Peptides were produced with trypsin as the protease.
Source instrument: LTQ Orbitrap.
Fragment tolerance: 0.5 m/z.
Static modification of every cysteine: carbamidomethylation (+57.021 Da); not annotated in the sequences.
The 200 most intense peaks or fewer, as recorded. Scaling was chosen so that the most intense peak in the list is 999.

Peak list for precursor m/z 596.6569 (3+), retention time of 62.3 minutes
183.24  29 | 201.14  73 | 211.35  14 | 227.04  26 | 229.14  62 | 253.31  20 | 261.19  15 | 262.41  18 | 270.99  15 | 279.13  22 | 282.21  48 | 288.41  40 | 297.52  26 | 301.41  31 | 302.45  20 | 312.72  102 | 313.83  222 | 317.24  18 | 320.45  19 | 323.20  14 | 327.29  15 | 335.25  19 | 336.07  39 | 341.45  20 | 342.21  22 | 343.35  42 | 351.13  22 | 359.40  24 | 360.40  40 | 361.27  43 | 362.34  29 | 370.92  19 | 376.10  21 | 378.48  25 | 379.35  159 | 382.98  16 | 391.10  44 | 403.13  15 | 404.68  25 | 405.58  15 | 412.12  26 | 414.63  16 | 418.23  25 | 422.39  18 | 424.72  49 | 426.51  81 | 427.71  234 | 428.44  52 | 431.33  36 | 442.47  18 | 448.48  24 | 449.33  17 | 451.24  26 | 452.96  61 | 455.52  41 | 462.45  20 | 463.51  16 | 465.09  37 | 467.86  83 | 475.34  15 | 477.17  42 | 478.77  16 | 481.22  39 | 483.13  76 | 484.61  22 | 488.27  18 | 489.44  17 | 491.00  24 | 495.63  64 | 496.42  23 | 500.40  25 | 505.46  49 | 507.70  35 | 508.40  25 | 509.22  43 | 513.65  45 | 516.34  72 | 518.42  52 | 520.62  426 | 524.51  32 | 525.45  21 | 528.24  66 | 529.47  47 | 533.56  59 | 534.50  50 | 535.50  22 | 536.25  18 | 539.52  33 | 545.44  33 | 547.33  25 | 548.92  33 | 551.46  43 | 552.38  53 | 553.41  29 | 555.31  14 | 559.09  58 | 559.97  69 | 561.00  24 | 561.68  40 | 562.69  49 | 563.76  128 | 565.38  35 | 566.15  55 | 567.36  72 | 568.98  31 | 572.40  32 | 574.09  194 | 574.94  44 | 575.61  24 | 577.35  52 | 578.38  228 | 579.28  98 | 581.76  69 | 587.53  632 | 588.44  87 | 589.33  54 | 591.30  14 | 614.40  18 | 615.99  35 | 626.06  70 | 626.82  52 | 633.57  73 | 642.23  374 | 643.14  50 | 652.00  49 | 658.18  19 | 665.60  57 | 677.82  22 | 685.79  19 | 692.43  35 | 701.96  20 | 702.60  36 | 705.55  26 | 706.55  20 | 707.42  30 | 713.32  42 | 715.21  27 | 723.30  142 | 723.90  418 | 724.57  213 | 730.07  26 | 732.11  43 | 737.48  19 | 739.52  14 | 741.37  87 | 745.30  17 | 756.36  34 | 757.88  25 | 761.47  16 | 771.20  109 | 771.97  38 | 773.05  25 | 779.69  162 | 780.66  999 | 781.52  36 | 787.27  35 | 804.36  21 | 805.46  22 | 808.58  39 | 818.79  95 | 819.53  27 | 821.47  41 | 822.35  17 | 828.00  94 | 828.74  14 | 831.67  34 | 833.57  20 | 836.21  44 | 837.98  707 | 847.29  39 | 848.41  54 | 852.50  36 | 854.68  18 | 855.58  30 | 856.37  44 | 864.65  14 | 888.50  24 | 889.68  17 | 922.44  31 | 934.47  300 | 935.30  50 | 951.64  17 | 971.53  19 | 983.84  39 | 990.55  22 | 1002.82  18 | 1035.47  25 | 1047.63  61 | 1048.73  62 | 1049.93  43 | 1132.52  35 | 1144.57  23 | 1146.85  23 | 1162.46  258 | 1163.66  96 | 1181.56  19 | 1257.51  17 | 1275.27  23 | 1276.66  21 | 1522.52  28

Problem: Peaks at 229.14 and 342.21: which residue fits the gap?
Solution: It works out to 113.07, which fits leucine or isoleucine (L/I) (residue mass 113.08).

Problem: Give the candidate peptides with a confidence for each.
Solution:
1. IDIYHYELDIK(+6.02)PEK(+6.02) 0.99

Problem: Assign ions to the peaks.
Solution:
* 229.14 = b2
* 312.72 = b5-H2O++
* 313.83 = y5++
* 342.21 = b3
* 379.35 = y3
* 427.71 = y7++
* 467.86 = b7++
* 520.62 = y12+++
* 574.09 = y9++
* 642.23 = b5 or y10++
* 723.90 = y11++
* 741.37 = y6
* 780.66 = y12++
* 787.27 = b6-H2O
* 818.79 = b13++
* 837.98 = y13++
* 934.47 = b7
* 935.30 = b7 isotope
* 1162.46 = b9

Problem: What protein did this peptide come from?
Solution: Protein argonaute-2 (Ago2, Q8CJG0), residues 53 to 66.

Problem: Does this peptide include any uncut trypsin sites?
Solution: None were missed.